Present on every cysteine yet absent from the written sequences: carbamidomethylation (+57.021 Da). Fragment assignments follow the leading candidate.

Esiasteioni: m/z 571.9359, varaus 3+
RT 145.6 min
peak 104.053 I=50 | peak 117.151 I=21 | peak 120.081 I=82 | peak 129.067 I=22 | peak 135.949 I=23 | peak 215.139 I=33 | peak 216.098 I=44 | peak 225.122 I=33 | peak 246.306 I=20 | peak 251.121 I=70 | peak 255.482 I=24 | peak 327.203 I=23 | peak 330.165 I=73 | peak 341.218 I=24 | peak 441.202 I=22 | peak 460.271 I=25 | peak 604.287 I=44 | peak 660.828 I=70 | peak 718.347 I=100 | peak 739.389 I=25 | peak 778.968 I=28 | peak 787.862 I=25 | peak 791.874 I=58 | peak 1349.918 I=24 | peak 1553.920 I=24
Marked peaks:
y9++ 604.287
y10++ 660.828
y11++ 718.347
y12++ 791.874
a2 251.121
imm M 104.053
imm F 120.081
Assignment: MFDILFEDENRER
How sure: 90%
PTMs: none
Molecular formula: C74H112N20O25S
Theoretical neutral mass: 1712.7828 Da
Organism: Physcomitrium patens
Precursor neutral mass: 1712.786 Da
Residues the ladder does not order: L5-R13

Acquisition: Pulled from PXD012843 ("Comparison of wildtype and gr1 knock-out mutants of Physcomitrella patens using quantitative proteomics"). The biological material was derived from Physcomitrium patens. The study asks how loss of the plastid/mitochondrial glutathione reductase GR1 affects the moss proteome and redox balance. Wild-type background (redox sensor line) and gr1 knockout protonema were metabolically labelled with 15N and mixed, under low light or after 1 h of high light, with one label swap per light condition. Cleavage enzyme: trypsin. These are HCD spectra acquired on Q Exactive.